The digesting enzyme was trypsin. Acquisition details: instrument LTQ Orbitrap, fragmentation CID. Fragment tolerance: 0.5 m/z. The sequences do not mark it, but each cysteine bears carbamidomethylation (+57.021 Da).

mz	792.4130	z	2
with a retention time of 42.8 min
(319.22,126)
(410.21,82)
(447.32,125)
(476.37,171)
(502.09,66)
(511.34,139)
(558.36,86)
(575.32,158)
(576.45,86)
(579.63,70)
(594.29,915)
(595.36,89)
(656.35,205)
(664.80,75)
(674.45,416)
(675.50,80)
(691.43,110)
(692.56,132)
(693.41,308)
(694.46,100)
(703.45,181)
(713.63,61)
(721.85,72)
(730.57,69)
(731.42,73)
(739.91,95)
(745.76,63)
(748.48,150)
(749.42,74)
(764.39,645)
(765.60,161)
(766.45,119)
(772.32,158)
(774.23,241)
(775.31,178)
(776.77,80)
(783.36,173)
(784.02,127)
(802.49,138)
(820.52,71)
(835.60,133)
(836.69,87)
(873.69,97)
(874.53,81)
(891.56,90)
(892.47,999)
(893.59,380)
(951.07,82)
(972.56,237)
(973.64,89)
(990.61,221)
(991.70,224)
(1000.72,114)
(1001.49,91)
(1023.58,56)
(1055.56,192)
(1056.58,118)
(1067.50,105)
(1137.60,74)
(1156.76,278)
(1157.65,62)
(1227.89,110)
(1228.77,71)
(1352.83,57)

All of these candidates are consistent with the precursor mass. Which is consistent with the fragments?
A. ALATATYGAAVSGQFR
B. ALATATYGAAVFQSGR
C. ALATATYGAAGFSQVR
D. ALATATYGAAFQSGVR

Candidate B.

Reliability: almost certain, 99%
Marked peaks: 319.22 (y3), 410.21 (b5-H2O), 447.32 (y4), 511.34 (b6-H2O), 594.29 (y5), 595.36 (y5 13C), 664.80 (y13(2+)), 674.45 (b7-H2O), 675.50 (b7-H2O 13C), 693.41 (y6), 694.46 (y6 13C), 731.42 (b8-H2O), 749.42 (b8), 764.39 (y7), 783.36 (precursor-H2O(2+)), 802.49 (b9-H2O), 820.52 (b9), 835.60 (y8), 836.69 (y8 13C), 891.56 (b10), 892.47 (y9), 893.59 (y9 13C), 972.56 (b11-H2O), 973.64 (b11-H2O 13C), 990.61 (b11), 1055.56 (y10), 1056.58 (y10 13C), 1137.60 (b12), 1352.83 (b14)